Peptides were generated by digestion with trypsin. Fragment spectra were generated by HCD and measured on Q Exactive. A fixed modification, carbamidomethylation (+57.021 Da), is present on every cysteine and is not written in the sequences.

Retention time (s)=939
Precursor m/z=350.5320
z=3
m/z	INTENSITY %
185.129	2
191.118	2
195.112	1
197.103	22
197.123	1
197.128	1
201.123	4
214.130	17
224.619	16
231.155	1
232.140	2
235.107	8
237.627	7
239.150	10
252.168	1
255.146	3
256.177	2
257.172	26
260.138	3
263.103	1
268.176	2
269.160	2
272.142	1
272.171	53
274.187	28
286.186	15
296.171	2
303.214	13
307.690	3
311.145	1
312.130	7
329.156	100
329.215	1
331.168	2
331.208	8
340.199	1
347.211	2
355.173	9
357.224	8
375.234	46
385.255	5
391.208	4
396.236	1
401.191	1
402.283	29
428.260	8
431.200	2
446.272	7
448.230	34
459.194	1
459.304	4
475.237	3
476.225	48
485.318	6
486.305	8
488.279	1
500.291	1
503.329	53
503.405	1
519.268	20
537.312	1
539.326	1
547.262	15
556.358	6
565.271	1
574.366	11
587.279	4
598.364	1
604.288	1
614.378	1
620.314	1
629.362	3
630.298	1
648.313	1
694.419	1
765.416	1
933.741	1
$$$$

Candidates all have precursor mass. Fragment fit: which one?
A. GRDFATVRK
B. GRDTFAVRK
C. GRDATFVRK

Pick A, GRDFATVRK.

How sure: 0.99
Fragment matches: y2 = 303.214; y3 = 402.283; y4 = 503.329; y4^2 = 252.168; y5 = 574.366; b2 = 214.130; b3 = 329.156; b4 = 476.225; b5 = 547.262; b6 = 648.313; y2-NH3 = 286.186; y3-NH3 = 385.255; y4-H2O = 485.318; y4-NH3 = 486.305; y5-H2O = 556.358; b2-NH3 = 197.103; b3-H2O = 311.145; b3-NH3 = 312.130; b4-NH3 = 459.194; b6-H2O = 630.298; a4 = 448.230; a5 = 519.268; a6 = 620.314; internal-TV = 201.123; internal-DF-CO = 235.107; internal-VR = 256.177; internal-DF = 263.103; internal-TVR = 357.224; internal-ATVR = 428.260